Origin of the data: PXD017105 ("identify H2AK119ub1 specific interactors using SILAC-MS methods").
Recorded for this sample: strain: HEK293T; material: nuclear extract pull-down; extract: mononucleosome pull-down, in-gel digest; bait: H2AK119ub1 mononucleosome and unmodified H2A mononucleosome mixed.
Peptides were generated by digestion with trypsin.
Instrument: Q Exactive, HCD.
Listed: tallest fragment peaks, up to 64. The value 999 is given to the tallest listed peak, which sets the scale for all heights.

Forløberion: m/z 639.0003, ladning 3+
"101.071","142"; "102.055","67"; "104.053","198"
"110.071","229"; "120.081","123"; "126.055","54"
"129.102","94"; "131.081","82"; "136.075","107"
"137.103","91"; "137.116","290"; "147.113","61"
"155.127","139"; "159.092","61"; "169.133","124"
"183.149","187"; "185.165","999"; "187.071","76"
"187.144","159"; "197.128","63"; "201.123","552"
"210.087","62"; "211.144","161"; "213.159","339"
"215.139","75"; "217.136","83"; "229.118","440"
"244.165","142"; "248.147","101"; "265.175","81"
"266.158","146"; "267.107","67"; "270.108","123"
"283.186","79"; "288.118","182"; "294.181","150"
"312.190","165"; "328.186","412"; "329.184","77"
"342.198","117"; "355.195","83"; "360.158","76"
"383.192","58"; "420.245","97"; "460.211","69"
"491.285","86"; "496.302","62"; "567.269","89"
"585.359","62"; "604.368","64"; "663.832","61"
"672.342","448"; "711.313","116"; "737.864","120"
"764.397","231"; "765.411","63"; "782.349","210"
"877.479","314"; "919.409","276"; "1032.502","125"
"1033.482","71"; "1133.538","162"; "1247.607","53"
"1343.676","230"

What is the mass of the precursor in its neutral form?
1913.979 Da; that is (m/z − 1.00728) times 3.

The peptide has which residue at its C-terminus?
K (lysine).

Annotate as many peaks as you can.
y1 +K(+8.01) = 155.127, y2 +Q = 283.186, y3 +H = 420.245, y5 +C(+57.02)M = 711.313, y6 +A = 782.349, y7 +H = 919.409, y7 2+ = 460.211, y8 +L = 1032.502, y9 +T = 1133.538, y9 2+ = 567.269, y11 +PL = 1343.676, y11 2+ = 672.342, y12 2+ +M = 737.864, b2 +VL = 213.159, b3 +D = 328.186, y1-H2O = 137.116, y2-H2O = 265.175, y2-NH3 = 266.158, y11-NH3 2+ = 663.832, a2 = 185.165, int PL-CO = 183.149, int LT-CO = 187.144, int LT-H2O = 197.128, int LD-CO = 201.123, int PL = 211.144, int LT = 215.139, int LD = 229.118, int PLT-H2O = 294.181, int PLT = 312.190, int DIM = 360.158, immonium Q = 101.071, immonium M = 104.053, immonium H = 110.071

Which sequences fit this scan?
  VLDIMPLTLHAC(+57.02)MHQK(+8.01) [near certain, 99%]

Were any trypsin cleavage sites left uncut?
No missed cleavages.

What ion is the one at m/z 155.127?
The ion y1 gives the peak at m/z 155.127; it corresponds to the last residue (K), charge 1+.